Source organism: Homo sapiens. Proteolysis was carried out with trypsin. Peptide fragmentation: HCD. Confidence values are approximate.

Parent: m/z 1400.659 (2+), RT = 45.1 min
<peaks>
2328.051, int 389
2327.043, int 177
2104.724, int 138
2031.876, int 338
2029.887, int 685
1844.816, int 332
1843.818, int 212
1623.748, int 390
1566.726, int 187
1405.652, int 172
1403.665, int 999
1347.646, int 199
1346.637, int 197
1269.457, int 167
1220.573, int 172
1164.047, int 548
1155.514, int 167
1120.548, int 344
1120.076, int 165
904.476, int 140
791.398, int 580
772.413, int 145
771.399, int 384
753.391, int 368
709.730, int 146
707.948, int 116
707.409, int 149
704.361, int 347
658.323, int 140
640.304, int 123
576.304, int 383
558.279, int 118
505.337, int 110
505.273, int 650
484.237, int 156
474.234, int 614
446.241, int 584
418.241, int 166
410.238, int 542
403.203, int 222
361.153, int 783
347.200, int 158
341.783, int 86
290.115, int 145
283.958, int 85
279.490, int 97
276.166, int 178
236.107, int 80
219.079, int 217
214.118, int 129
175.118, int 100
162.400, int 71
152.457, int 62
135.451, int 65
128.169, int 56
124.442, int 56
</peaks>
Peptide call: AAAM(+15.99)LPTVGEGYGYGPESELSQASAATR
Reliability: 0.99
Modified residues: oxidation on M4
Share of listed intensity explained: 80%
Backbone bonds with an ion: 19 of 27
Protein match: RNA-binding protein 4B (RBM4B, Q9BQ04)
Organism: Homo sapiens
Measured neutral mass: 2799.303 Da
Order taken from the database: P6-V8, G9-E10, G11-Y12, P16-E17, S18-E19
Labelled peaks:
y14: 1403.665
b4: 361.153
y20: 2029.887
y5: 505.273
b5: 474.234
a5: 446.241
y8: 791.398
y23(2+): 1164.047
b5-CH4SO: 410.238
y16: 1623.748
y23 M+1: 2328.051
b8: 771.399
y6: 576.304
b8-H2O: 753.391
y7: 704.361
y11: 1120.548
y18 M+1: 1844.816
internal-AM(+15.99): 219.079
y18: 1843.818
y13 M+1: 1347.646
y13: 1346.637
y15: 1566.726
y2: 276.166
y23: 2327.043
y24(2+): 1220.573
y23-NH3(2+): 1155.514
y4: 418.241
y3: 347.200
internal-PTVGE: 484.237
internal-AAM(+15.99): 290.115
y9: 904.476
b3: 214.118
y1: 175.118